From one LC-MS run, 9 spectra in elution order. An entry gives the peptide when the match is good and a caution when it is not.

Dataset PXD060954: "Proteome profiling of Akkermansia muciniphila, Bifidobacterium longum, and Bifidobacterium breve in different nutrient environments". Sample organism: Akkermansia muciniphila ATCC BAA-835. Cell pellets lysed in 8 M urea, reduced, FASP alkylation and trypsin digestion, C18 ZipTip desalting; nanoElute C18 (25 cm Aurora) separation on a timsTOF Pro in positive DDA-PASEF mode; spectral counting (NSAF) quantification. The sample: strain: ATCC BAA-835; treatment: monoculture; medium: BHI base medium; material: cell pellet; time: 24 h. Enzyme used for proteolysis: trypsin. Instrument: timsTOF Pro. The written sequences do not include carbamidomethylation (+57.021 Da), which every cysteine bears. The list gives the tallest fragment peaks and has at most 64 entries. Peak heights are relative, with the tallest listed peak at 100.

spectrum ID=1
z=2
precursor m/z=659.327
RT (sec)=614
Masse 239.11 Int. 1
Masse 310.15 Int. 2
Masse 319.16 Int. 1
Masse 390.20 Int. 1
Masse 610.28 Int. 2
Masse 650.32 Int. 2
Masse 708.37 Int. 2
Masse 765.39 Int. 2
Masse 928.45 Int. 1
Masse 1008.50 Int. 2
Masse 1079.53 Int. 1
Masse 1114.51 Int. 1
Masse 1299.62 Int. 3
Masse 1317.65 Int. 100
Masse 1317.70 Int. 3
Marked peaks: -
Leading candidate: none found

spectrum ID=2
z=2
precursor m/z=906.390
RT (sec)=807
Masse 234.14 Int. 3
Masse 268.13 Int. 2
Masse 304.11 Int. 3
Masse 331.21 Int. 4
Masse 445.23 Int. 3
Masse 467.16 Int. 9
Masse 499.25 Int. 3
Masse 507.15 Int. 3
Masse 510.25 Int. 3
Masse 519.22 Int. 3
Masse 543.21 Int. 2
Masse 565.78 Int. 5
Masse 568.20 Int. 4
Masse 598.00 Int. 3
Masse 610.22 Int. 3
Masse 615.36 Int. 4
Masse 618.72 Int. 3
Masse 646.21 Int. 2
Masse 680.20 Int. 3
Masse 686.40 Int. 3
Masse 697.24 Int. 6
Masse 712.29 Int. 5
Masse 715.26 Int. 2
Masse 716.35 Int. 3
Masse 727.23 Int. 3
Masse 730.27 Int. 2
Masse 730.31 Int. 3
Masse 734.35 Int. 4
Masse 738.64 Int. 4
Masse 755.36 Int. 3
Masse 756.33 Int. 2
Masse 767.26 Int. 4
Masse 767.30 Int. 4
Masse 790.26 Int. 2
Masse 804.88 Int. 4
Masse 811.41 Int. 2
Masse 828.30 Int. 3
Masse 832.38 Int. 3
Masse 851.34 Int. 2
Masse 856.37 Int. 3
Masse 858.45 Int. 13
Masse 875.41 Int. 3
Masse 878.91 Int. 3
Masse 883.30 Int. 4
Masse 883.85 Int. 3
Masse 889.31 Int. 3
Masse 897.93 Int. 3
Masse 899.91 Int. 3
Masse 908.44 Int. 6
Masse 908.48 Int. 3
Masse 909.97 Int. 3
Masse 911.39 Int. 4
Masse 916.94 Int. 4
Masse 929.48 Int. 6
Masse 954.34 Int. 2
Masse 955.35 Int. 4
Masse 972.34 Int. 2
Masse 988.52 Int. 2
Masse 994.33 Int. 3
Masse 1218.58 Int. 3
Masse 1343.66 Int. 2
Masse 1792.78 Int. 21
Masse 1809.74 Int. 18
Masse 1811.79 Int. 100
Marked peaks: 331.21 [y3 +VGR] | 615.36 [y6 +GLN] | 686.40 [y7 +A] | 858.45 [y9 +GN(+0.98)] | 929.48 [y10 +A] | 467.16 [b4] | 954.34 [b9] | 832.38 [y17-17^2] | 1811.79 [parent]
Leading candidate: MDGYEETGAGN(+0.98)AGLNVGR, 65%

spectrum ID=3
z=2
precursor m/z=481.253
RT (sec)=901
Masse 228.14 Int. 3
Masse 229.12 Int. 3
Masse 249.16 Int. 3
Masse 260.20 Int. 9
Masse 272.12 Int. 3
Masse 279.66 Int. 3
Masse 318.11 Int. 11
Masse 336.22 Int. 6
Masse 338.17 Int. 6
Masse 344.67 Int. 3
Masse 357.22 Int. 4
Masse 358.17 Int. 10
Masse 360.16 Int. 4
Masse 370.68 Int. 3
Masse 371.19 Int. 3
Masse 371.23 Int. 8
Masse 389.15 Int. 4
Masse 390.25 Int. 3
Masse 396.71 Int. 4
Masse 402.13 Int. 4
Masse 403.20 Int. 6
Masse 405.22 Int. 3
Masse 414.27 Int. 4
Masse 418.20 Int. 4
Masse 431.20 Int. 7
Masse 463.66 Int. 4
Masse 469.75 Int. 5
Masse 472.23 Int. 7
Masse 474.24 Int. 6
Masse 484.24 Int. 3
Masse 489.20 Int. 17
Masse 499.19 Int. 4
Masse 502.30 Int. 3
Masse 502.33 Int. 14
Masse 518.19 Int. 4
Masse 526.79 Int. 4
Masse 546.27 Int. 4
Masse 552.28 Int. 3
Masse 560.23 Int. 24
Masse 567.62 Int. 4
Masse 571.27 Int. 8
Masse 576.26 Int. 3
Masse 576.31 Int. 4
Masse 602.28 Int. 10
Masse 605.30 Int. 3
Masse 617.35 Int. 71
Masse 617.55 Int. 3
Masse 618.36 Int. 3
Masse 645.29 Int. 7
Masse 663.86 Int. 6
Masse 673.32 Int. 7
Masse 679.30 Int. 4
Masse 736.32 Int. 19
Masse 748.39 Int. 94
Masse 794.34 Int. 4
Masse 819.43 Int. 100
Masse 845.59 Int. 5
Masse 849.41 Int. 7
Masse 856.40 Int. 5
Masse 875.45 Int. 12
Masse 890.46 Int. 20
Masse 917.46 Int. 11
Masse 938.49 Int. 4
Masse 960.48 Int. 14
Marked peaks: 260.20 [y2 +IK] | 502.33 [y4 +IE] | 617.35 [y5 +D] | 748.39 [y6 +M] | 819.43 [y7 +A] | 890.46 [y8 +A] | 371.23 [y3-18] | 229.12 [internal DI] | 318.11 [internal AMD] | 360.16 [internal MDI] | 389.15 [internal AAMD] | 431.20 [internal AMDI] | 489.20 [internal MDIE]
Leading candidate: AAAMDIEIK, 99%
Modifications: none | Calculated mass: 960.4950 Da | Protein match: 3-dehydroquinate dehydratase (Amuc_1495, B2UL44) | Taxon: Akkermansia muciniphila

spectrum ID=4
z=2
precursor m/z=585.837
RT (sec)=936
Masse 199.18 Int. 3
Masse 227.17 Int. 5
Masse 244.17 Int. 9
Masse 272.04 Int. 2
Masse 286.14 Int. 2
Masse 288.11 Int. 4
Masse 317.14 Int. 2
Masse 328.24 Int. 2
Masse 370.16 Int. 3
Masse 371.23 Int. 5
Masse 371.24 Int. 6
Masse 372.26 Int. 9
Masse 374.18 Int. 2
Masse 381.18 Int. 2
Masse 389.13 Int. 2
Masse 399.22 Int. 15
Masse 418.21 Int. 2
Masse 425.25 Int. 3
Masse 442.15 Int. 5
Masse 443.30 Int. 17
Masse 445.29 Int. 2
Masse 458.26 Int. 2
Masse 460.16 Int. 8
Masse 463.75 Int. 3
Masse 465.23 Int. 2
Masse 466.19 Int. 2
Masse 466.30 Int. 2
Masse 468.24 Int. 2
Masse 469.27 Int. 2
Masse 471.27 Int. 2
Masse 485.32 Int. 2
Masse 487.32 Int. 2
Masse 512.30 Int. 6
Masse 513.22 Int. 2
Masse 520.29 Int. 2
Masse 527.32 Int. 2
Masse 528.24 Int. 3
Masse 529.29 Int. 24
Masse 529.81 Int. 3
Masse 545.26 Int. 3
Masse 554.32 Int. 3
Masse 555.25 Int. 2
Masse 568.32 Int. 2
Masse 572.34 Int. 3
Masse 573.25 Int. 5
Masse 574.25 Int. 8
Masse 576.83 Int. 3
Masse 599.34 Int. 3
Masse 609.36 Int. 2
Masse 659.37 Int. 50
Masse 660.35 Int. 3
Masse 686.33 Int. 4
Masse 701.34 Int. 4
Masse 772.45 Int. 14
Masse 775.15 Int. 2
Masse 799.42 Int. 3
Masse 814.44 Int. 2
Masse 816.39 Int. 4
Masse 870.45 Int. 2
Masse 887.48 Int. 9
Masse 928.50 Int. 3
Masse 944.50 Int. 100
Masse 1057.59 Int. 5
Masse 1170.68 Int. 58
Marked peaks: 244.17 [y2 +PK] | 372.26 [y3 +K] | 443.30 [y4 +A] | 572.34 [y5 +E] | 659.37 [y6 +S] | 772.45 [y7 +I] | 887.48 [y8 +D] | 944.50 [y9 +G] | 1057.59 [y10 +L] | 529.29 [y10^2] | 227.17 [b2 +LL] | 399.22 [b4 +GD] | 512.30 [b5 +I] | 599.34 [b6 +S] | 799.42 [b8 +EA] | 554.32 [y5-18] | 870.45 [y8-17] | 463.75 [y9-18^2] | 520.29 [y10-18^2] | 199.18 [a2] | 371.23 [a4] | 576.83 [parent-18^2] | 1170.68 [parent] | 286.14 [internal LGD]
Leading candidate: LLGDISEAKPK, 99%
Modifications: none | Calculated mass: 1169.6656 Da | Protein match: GTPase Obg (obg, B2UQ30) | Taxon: Akkermansia muciniphila

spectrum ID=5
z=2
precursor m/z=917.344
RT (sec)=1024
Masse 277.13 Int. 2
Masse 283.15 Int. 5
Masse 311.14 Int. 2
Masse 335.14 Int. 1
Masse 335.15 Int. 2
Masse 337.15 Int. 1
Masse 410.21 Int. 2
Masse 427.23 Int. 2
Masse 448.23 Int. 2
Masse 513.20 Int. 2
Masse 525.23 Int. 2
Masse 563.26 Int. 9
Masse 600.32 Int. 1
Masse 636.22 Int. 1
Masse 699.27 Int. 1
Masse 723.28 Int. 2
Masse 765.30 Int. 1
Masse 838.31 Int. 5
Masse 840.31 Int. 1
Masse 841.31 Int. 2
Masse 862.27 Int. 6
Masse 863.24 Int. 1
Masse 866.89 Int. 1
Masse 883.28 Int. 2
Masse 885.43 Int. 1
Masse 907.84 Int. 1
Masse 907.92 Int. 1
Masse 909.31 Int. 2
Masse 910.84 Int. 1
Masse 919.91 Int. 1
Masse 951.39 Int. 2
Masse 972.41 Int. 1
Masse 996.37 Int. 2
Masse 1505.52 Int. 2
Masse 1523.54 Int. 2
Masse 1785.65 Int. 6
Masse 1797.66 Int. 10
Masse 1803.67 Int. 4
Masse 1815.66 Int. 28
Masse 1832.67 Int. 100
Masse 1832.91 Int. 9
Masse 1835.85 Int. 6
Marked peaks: 335.15 [y2 +CR] | 448.23 [y3 +L] | 563.26 [y4 +D] | 723.28 [y5 +C] | 838.31 [y6 +D] | 951.39 [y7 +I] | 1523.54 [y12] | 311.14 [b2 +FY] | 410.21 [b3 +V] | 636.22 [b5 +D(+23.96)S] | 883.28 [b7 +SC] | 996.37 [b8 +I] | 1505.52 [y12-18] | 283.15 [a2]
Leading candidate: FYVDSSCIDCDLCR plus an aluminium ion in place of three protons (+23.958 Da), site not determined, 90%
Protein match: Putative ferredoxin (Amuc_1922, B2UNL9) | Taxon: Akkermansia muciniphila

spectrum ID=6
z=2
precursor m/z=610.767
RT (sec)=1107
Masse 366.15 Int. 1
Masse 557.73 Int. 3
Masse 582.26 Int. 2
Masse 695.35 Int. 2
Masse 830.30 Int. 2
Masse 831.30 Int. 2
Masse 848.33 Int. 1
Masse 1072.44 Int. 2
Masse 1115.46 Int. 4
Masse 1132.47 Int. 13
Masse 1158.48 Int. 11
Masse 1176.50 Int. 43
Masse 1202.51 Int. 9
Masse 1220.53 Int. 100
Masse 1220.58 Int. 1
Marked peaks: 582.26 [y4] | 695.35 [y5 +I] | 848.33 [y6 +D(+37.95)] | 830.30 [y6-18] | 831.30 [y6-17] | 1220.53 [parent]
Leading candidate: TAVTDIEMFR with a calcium ion in place of two protons (+37.947 Da) (unlocalised), 40%

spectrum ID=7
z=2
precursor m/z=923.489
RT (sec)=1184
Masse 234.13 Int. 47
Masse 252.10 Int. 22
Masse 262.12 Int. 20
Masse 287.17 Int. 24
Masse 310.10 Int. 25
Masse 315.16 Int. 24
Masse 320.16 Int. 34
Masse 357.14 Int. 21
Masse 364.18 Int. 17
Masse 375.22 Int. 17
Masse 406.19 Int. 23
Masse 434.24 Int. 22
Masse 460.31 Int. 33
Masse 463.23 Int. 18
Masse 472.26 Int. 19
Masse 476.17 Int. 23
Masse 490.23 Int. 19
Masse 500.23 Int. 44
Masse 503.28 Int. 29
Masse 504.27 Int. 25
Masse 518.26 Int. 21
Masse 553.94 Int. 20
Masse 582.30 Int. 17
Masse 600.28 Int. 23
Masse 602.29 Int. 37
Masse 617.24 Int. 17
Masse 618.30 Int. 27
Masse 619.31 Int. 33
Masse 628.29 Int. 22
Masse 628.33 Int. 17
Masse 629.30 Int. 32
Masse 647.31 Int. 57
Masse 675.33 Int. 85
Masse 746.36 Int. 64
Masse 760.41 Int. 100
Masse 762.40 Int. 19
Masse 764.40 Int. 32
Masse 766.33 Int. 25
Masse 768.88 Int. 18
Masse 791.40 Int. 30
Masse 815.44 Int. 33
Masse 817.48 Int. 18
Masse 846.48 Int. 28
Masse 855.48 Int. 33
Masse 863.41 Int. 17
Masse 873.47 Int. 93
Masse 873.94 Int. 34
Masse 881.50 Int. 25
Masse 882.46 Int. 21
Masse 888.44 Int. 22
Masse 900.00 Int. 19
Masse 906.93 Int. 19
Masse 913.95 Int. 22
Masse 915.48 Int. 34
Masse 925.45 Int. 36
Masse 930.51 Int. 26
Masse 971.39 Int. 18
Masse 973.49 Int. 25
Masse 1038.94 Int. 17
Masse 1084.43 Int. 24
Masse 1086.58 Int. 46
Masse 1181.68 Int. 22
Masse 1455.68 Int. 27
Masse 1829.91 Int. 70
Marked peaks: -
Leading candidate: unidentified

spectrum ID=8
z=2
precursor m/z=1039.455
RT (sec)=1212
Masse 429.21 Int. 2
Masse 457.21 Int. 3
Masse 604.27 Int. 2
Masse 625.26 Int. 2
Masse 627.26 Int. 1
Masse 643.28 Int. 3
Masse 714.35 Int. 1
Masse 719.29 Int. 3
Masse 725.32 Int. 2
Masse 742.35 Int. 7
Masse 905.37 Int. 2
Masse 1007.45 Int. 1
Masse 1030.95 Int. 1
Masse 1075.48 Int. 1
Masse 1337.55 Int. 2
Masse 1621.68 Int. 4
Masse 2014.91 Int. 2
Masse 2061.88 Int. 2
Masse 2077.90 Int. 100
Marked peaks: 604.27 [y5] | 719.29 [y6 +D] | 905.37 [y7 +W] | 1075.48 [y9 +GI] | 1621.68 [y14] | 457.21 [b5] | 643.28 [b6 +W] | 742.35 [b7 +V] | 625.26 [b6-18] | 725.32 [b7-17] | 429.21 [a5] | 714.35 [a7] | 1007.45 [parent-64^2] | 1030.95 [parent-17^2] | 2077.90 [parent]
Leading candidate: GN(+0.98)GNIWVGGM(+15.99)GIWDDQDAR, 70% / GNGN(+0.98)IWVGGM(+15.99)GIWDDQDAR, 10%
Protein match: Outer membrane autotransporter barrel domain protein (Amuc_0687, B2UPY9) | Taxon: Akkermansia muciniphila

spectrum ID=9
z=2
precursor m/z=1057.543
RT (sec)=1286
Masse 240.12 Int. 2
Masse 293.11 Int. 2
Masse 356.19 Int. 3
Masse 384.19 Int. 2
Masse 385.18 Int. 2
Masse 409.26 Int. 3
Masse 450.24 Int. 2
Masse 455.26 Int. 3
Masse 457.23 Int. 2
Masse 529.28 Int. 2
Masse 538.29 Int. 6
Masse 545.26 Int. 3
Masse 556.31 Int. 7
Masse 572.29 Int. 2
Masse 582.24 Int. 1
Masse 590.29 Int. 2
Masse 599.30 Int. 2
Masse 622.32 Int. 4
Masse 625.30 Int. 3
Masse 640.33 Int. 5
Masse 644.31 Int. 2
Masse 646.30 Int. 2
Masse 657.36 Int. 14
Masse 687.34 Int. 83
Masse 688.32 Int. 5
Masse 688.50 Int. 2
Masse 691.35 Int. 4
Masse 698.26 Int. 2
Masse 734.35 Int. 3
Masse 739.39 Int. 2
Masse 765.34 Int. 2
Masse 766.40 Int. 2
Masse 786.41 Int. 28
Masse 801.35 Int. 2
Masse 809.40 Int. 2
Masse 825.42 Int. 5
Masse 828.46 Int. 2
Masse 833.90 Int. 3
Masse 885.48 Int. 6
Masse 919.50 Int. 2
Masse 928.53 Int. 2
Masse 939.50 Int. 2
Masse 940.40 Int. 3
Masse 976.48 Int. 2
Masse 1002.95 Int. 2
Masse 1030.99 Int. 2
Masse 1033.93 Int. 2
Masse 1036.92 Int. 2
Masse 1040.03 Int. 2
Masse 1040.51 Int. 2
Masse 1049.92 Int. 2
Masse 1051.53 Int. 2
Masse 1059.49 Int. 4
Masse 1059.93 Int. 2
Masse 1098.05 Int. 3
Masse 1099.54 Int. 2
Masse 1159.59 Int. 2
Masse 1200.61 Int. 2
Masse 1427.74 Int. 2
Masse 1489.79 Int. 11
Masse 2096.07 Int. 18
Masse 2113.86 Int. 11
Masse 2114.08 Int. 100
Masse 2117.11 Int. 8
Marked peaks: 590.29 [y5] | 687.34 [y6 +P] | 786.41 [y7 +V] | 885.48 [y8 +V] | 356.19 [b3 +QQV] | 455.26 [b4 +V] | 556.31 [b5 +T] | 657.36 [b6 +T] | 1427.74 [b13] | 640.33 [b6-17] | 825.42 [b7-18] | 939.50 [b8-17] | 2114.08 [parent]
Leading candidate: QQVVTTWLSDAVVPGEQTR, 90%
Modifications: none | Calculated mass: 2113.0804 Da | Protein match: TPR repeat-containing protein (Amuc_1776, B2UMN8) | Taxon: Akkermansia muciniphila